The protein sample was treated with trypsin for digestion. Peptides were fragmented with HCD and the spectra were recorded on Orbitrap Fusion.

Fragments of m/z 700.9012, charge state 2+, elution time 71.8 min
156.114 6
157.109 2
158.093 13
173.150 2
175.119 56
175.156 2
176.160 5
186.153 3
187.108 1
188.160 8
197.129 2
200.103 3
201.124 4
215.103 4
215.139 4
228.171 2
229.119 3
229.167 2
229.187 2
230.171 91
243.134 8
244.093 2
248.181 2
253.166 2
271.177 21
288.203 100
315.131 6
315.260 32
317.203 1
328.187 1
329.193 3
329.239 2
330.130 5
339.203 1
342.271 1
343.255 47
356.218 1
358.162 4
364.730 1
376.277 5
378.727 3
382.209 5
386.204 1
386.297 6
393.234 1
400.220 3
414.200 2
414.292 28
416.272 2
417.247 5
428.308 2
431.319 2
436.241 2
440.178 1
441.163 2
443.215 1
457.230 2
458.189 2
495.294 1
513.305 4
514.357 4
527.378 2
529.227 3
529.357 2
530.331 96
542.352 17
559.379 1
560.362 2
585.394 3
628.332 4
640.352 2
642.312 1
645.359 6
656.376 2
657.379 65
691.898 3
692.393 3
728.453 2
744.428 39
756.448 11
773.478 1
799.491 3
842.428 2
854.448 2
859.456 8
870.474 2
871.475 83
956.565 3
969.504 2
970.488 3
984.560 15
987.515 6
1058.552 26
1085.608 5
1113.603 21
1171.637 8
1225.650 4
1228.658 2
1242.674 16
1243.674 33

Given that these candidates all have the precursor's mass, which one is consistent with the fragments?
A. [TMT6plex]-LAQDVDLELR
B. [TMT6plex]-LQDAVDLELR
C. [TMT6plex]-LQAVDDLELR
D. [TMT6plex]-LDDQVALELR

Best fit: A
Counting the matched b and y ions gives 17 for A, 13 for B, 13 for C and 9 for D.

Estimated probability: 0.99
Assigned peaks: 157.11 y1-H2O, 158.09 y1-NH3, 175.12 y1, 187.11 int DV-CO, 200.10 int AQ, 201.12 int DL-CO, 215.10 int DV, 215.14 int LE-CO, 229.12 int DL, 230.17 intact tag, 243.13 int LE, 244.09 int QD, 271.18 y2-NH3, 288.20 y2, 315.13 int AQD, 315.26 a1, 328.19 int VDL, 330.13 int DVD, 343.26 b1, 356.22 int LEL, 358.16 int DLE, 386.30 a2, 400.22 y3-NH3, 414.20 int AQDV, 414.29 b2, 417.25 y3, 443.22 int DVDL, 457.23 int VDLE, 458.19 int QDVD, 513.31 y4-NH3, 514.36 a3, 530.33 y4, 542.35 b3, 628.33 y5-NH3, 640.35 b4-NH3, 645.36 y5, 657.38 b4, 691.90 precursor-H2O²⁺, 692.39 precursor-NH3²⁺, 728.45 a5, 744.43 y6, 756.45 b5, 842.43 y7-NH3, 854.45 b6-NH3, 859.46 y7, 871.48 b6, 956.57 a7, 969.50 y8-H2O, 970.49 y8-NH3, 984.56 b7, 987.52 y8, 1058.55 y9, 1085.61 a8, 1113.60 b8